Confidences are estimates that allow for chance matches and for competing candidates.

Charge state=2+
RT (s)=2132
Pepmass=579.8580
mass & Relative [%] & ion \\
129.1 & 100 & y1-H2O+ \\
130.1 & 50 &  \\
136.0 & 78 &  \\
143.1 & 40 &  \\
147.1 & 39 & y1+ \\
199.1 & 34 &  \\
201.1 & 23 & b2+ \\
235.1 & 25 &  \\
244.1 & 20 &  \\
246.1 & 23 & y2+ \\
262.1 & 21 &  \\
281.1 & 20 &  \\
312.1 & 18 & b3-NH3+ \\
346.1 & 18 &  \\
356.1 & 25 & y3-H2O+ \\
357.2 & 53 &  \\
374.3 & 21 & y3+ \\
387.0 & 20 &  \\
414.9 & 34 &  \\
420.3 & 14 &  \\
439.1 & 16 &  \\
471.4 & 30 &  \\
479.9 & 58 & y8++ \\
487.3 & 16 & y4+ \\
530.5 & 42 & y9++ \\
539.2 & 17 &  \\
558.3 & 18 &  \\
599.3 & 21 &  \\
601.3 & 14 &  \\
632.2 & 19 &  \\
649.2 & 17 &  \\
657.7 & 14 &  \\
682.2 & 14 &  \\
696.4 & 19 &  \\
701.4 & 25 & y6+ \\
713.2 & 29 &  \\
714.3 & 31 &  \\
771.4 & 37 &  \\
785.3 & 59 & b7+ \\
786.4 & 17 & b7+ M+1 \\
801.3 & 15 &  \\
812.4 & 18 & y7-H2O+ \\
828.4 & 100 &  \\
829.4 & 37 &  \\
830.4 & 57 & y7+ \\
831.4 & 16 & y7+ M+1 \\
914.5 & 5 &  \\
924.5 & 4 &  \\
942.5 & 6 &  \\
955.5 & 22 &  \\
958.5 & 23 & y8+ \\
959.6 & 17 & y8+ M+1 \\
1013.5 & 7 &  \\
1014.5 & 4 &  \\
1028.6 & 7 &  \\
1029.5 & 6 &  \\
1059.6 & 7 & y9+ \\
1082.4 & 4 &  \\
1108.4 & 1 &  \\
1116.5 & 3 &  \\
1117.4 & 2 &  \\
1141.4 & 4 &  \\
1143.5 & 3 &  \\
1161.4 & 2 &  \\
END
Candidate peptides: {"VTKETLLQVK": "99%"}
Chemical formula: C52H95N13O16 | Share of listed intensity explained: 39% | Backbone bonds with an ion: 8 of 9 | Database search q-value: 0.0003 | Neutral mass: 1157.701 Da | Order not shown by the fragments: T5-L6

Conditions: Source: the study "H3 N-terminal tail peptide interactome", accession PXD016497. Source species: Xenopus laevis. Sample details: material: egg extract; extract: biotinylated H3.3 N-terminal tail peptide pull-down, streptavidin beads. The digesting enzyme was trypsin. Fragment spectra were generated by HCD and measured on Orbitrap Fusion. Fragment tolerance: 0.5 m/z.